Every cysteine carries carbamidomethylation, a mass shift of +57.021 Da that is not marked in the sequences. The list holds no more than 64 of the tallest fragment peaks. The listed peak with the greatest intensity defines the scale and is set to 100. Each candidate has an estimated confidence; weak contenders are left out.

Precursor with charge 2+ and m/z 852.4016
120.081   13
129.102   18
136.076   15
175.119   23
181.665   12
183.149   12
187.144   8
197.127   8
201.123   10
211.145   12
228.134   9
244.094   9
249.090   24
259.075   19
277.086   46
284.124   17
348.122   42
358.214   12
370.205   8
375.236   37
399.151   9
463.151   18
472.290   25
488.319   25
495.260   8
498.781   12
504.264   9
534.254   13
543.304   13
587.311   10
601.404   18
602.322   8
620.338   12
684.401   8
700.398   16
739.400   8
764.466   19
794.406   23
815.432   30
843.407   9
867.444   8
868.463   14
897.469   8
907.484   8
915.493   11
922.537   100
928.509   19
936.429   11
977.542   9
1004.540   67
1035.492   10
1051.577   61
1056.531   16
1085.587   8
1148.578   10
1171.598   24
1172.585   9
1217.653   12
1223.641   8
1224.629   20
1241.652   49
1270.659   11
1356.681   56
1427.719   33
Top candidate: M[+15.9949]EADW[+3.9949]EASYLLSLR
Probability: 90%
Mods: oxidation on M1 and oxidation to kynurenine on W5
Elemental formula: C74H114N18O26S
Monoisotopic mass: 1702.7872 Da
Precursor error: +0.8 ppm
Share of listed intensity explained: 53%
Bonds covered: 10 of 13
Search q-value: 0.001
Source protein: Probable acyl-CoA dehydrogenase FadE23 (fadE23, P95186)
Residues whose order the peaks leave open: M1-E2, A7-S8, S12-L13
Assigned peaks: 136.076 (Imm-Y); 175.119 (y1); 201.123 (int. LS); 249.090 (a2); 259.075 (b2-H2O); 277.086 (b2); 284.124 (b3-CH4SO); 348.122 (b3); 375.236 (y3); 399.151 (b4-CH4SO); 463.151 (b4); 488.319 (y4); 601.404 (y5); 764.466 (y6); 922.537 (y8); 1051.577 (y9); 1223.641 (y10-H2O); 1224.629 (y10-NH3); 1241.652 (y10); 1356.681 (y11); 1427.719 (y12)

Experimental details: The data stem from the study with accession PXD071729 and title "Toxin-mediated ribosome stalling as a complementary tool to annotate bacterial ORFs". Sampled organism(s): Mycobacterium tuberculosis H37Rv. Proteolysis: trypsin. The spectra were recorded on Orbitrap Eclipse.